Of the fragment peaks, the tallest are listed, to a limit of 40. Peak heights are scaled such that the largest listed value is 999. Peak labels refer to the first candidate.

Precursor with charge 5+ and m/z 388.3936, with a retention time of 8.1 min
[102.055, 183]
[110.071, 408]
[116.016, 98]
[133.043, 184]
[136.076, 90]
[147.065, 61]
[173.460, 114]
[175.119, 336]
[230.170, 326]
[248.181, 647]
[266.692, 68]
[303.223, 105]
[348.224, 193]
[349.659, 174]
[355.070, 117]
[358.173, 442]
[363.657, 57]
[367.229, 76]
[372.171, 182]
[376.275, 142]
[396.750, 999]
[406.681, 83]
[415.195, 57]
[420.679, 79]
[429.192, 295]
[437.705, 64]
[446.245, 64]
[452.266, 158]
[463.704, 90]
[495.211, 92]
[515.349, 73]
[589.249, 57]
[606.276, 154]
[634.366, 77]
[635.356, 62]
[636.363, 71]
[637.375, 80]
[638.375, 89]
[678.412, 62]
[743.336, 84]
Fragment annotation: {"y1": 175.119, "y2 2+": 266.692, "y3 2+": 348.224, "y4 2+": 396.750, "b3": 606.276, "b4": 743.336, "b4 2+": 372.171, "b5 2+": 429.192, "y2-NH3": 515.349, "y3-NH3": 678.412, "y5-H2O 2+": 452.266, "b5-NH3 2+": 420.679, "imm. E": 102.055, "imm. H": 110.071, "imm. C(cam)": 133.043, "imm. Y": 136.076, "tag ion": 230.170}
Putative peptide: [TMT6plex]-C[Carbamidomethyl]TDHNC[Carbamidomethyl]EPYK[TMT6plex]R
Estimated probability: 99%
Modified residues: a TMT 6/10/11-plex tag on the N-terminus, carbamidomethylation on C1, carbamidomethylation on C6 and a TMT 6/10/11-plex tag on K10
Elemental formula: C75[13C]8H130N22[15N]2O25S2
Monoisotopic mass: 1936.9289 Da
Error: +1.4 ppm
Intensity explained: 57%
Backbone bonds with an ion: 7 of 10
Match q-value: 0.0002
Species: Homo sapiens
Neutral mass: 1936.932 Da
Residues whose order the peaks leave open: C1-D3, C6-E7

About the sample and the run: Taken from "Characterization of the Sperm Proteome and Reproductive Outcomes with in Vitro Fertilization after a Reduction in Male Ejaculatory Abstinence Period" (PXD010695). Sampled organism(s): Homo sapiens. Sample conditions: material: sperm from semen; clinical group: normal. The digest was prepared with trypsin. Data were collected with HCD fragmentation on Orbitrap Fusion.